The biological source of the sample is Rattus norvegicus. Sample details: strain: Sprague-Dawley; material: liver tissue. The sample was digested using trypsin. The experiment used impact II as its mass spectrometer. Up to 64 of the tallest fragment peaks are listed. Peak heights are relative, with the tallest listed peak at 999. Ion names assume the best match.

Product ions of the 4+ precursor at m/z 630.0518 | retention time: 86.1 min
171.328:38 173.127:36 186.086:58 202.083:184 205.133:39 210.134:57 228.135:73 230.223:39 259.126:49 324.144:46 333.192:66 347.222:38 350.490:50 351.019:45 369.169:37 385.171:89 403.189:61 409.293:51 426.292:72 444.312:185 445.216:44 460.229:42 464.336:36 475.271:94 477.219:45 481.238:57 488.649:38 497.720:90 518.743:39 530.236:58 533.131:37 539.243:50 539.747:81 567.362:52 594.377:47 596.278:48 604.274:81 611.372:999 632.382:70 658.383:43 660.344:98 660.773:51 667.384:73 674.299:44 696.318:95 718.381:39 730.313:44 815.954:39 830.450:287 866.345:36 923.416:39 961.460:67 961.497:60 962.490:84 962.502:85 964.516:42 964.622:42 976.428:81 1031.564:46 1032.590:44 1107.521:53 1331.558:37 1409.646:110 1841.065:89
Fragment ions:
  333.19 y2 +WK
  475.27 y4 +AA
  660.34 y6 +GQ
  830.45 y8 +GL
  961.50 y9 +M
  403.19 b3 +HQH
  497.72 b8++
  1409.65 b12
  385.17 b3-H2O
  976.43 b8-H2O
  539.24 b9-H2O++
  596.28 b10-NH3++
  696.32 b12-H2O++
  228.14 internal-GLG
Hits:
  HQHVFDETTLNSFMGLGQAAWK, very likely
Mods: none
Share of listed intensity explained: 26%
Bond coverage: 8 of 21
Source protein: Fumarylacetoacetase (Fah, P25093)
Location: 58-79
Measured neutral mass: 2516.178 Da
Residues the ladder does not order: H1-H3, V4-T8, T9-S12, G15-L16, G17-Q18, W21-K22